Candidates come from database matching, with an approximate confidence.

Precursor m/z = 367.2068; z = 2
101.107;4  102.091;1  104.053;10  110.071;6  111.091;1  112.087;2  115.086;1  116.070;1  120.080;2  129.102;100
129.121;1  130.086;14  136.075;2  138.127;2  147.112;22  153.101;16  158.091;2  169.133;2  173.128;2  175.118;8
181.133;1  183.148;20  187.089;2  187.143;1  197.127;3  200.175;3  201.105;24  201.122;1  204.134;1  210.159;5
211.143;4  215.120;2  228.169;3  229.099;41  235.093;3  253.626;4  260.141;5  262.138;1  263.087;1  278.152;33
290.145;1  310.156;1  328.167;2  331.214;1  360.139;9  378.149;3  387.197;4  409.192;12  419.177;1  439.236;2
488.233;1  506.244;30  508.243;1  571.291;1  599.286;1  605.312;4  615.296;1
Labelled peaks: -
Assignment: no peptide assigned

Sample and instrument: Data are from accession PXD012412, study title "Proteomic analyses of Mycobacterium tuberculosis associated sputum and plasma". The study covers Mycobacterium tuberculosis and Homo sapiens. Proteins were subjected to digestion with trypsin. How were the spectra acquired? On Q Exactive, using HCD.